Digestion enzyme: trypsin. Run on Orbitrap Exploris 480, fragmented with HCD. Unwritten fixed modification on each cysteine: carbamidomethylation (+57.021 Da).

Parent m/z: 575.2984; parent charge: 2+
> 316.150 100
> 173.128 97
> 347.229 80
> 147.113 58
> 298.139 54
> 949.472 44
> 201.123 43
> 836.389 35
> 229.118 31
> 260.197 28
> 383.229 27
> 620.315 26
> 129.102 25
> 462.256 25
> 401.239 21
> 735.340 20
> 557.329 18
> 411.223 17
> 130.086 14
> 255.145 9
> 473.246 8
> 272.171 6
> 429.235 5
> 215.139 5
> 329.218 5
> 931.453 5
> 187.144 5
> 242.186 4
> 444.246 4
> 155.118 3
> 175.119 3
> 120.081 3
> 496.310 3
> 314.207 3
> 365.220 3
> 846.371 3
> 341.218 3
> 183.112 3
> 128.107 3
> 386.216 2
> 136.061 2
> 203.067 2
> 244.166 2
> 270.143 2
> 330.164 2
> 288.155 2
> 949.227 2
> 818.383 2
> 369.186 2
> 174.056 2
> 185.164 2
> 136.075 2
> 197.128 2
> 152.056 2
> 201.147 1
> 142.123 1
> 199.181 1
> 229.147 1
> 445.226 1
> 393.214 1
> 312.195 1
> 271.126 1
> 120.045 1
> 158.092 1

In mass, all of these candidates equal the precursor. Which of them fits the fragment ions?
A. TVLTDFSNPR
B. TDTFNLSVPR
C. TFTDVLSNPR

A, i.e. TVLTDFSNPR. For the b and y ions, the match counts are 10 for A, 2 for B and 4 for C.

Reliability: 0.99
Ions assigned: 120.081 = F immonium; 158.092 = y1-NH3; 173.128 = a2; 175.119 = y1; 183.112 = b2-H2O; 201.123 = b2; 255.145 = y2-NH3; 272.171 = y2; 314.207 = b3; 330.164 = internal LTD; 369.186 = y3-NH3; 386.216 = y3; 429.235 = internal VLTD; 473.246 = y4; 620.315 = y5; 735.340 = y6; 818.383 = y7-H2O; 836.389 = y7; 949.472 = y8